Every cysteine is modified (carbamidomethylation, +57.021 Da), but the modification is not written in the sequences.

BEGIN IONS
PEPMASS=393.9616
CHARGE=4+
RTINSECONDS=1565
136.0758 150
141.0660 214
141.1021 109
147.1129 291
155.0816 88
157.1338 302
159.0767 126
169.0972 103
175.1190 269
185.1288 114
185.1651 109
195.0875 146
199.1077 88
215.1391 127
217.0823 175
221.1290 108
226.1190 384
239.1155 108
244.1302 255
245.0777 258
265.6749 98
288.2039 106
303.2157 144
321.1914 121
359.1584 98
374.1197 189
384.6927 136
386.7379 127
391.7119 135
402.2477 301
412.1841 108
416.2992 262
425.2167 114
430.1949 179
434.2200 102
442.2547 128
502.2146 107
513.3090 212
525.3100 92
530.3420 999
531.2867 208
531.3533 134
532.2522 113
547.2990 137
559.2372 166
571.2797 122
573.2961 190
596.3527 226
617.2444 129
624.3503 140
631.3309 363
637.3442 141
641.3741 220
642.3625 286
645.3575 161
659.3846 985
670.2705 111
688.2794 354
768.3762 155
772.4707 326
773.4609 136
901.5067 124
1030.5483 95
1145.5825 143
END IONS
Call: IADKDEELENLRK (0.99)
Theoretical neutral mass: 1571.8155 Da | Mass error: +1.1 ppm | Matched intensity: 51% | Bond coverage: 11 of 12 | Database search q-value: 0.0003 | Measured neutral mass: 1571.817 Da
Fragment matches: {"147.1129": "y1", "157.1338": "a2", "185.1288": "b2", "217.0823": "int DE-CO", "244.1302": "int DK", "245.0777": "int DE", "265.6749": "y4 2+", "303.2157": "y2", "321.1914": "y5-H2O 2+", "359.1584": "int DKD", "374.1197": "int DEE", "386.7379": "y6 2+", "416.2992": "y3", "430.1949": "int ADKD", "442.2547": "y7-H2O 2+", "502.2146": "int KDEE", "530.3420": "y4", "573.2961": "y9 2+", "637.3442": "y10 2+", "641.3741": "y5-H2O", "642.3625": "y5-NH3", "659.3846": "y5", "772.4707": "y6", "901.5067": "y7", "1030.5483": "y8", "1145.5825": "y9"}

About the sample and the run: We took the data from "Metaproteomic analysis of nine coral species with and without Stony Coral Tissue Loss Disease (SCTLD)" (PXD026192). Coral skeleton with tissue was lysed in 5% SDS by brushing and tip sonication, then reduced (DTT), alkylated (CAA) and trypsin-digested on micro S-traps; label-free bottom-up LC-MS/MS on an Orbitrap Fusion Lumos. Sample conditions: organism: Dichocoenia stokesii; material: coral nubbin (tissue with skeleton). The digestion used trypsin. Instrument = Orbitrap Fusion Lumos.